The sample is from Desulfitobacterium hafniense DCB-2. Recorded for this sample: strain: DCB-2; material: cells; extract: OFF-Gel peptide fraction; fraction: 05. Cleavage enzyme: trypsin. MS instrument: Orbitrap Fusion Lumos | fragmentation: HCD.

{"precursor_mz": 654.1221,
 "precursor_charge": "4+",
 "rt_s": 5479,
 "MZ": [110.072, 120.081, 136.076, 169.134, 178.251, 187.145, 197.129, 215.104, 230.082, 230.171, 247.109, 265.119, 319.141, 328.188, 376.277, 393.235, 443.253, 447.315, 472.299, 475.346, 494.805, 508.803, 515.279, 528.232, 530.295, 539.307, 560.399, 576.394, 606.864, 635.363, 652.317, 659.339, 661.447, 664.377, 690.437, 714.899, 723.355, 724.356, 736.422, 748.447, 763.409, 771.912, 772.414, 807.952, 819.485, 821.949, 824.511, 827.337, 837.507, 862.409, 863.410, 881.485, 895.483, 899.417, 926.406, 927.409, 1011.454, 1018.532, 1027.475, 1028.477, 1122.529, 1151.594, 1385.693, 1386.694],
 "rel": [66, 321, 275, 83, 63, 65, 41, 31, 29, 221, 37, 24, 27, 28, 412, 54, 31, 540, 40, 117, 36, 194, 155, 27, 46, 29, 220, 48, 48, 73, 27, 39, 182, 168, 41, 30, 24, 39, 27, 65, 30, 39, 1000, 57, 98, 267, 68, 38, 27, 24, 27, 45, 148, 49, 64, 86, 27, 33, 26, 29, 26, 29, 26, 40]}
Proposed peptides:
* [+229.1629]-YHEK[+229.1629]PVDTDVFYTLAK[+229.1629] (confident)
Elemental formula: C114[13C]12H192N23[15N]3O33; Error: +5.1 ppm; Cleavages seen: 14 of 15; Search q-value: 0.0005; Source protein: ATPase (Dhaf_4501, B8FWK4); Protein's organism: Desulfitobacterium hafniense
Peaks accounted for:
mz,ion
376.277,y1
447.315,y2
560.399,y3
661.447,y4
824.511,y5
393.235,b1
530.295,b2
659.339,b3
508.803,b4++
606.864,b6++
664.377,b7++
443.253,b7+++
714.899,b8++
772.414,b9++
515.279,b9+++
821.949,b10++
895.483,b11++
763.409,b9-H2O++
1018.532,b13-H2O++
169.134,int. PV-CO
197.129,int. PV
215.104,int. VD
247.109,int. YT-H2O
265.119,int. YT
528.232,int. PVDTD
110.072,imm(H)
120.081,imm(F)
136.076,imm(Y)
230.171,intact tag